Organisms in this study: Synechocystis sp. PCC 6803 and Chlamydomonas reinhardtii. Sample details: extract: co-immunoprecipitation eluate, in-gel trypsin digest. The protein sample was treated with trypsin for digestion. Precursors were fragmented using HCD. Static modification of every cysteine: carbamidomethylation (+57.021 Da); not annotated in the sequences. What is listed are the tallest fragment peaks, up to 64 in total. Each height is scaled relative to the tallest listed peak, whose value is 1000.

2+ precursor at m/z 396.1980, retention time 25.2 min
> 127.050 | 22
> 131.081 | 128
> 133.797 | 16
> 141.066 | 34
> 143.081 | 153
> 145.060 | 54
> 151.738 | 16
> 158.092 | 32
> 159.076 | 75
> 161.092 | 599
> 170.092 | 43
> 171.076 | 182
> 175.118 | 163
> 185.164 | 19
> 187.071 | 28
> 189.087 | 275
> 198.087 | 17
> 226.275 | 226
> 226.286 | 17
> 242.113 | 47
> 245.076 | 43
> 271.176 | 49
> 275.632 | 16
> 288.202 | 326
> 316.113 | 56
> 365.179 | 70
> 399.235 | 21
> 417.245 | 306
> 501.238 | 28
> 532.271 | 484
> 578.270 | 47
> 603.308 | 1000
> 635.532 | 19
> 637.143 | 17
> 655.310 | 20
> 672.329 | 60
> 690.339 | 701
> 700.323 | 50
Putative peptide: TSADELR (99%)
Modifications: none
Bond coverage: 6 of 6
Observed mass: 790.381 Da
Marked peaks:
131.081	int. SA-CO
141.066	int. SA-H2O
158.092	y1-NH3
159.076	int. SA
161.092	a2
171.076	b2-H2O
175.118	y1
187.071	int. AD
189.087	b2
242.113	b3-H2O
245.076	int. DE
271.176	y2-NH3
288.202	y2
316.113	int. ADE
399.235	y3-H2O
417.245	y3
532.271	y4
603.308	y5
672.329	y6-H2O
690.339	y6